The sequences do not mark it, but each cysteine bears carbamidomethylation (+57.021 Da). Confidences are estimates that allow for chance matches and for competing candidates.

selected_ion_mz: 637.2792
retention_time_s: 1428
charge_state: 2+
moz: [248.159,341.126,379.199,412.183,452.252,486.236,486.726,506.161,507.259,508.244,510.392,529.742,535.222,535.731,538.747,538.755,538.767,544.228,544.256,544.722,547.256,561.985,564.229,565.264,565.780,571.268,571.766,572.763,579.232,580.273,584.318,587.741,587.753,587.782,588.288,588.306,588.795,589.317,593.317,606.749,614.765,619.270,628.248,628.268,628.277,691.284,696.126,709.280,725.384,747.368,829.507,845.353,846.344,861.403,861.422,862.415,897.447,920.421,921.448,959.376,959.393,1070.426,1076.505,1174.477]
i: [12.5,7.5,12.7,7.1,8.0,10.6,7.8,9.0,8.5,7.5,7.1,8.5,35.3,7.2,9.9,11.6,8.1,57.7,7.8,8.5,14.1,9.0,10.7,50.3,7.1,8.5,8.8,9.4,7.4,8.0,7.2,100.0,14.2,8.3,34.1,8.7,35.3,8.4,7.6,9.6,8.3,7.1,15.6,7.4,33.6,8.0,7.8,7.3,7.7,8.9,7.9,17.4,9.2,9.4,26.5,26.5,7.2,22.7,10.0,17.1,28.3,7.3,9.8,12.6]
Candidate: VSQNS[+79.9663]LGEMTK
Confidence: 0.99
Mods: phosphorylation on S5
Elemental formula: C48H85N14O22PS
Calculated monoisotopic mass: 1272.5421 Da
Error: +1.4 ppm
Share of listed intensity explained: 58%
Backbone bonds with an ion: 8 of 10
Precursor neutral mass: 1272.544 Da
Stretches of unproven order: S5-L6, T10-K11
Fragment annotation:
y(10)²⁺: 587.741
y(9)²⁺: 544.228
y(5): 565.264
y(9)-H2O²⁺: 535.222
prec-H3PO4²⁺+i: 588.795
prec-H3PO4²⁺: 588.288
prec-H2O²⁺: 628.277
y(8): 959.393
y(8)-H3PO4: 861.422
y(7): 845.353
y(5)-H2O: 547.256
y(3): 379.199
y(10): 1174.477
y(2): 248.159
y(10)-H3PO4²⁺: 538.755
y(10)-H3PO4: 1076.505
y(7)-H3PO4: 747.368
b(6)-H2O: 691.284
y(4): 508.244
y(10)-NH3²⁺: 579.232
b(6): 709.280
y(9)-NH3: 1070.426
b(4)-NH3: 412.183

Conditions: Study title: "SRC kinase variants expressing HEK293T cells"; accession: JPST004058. The sample comes from Homo sapiens. Sample details: strain: HEK293T; material: cell lysate; extract: TiO2 phosphopeptide enrichment; genotype: GFP only (control). Digestion protease: trypsin.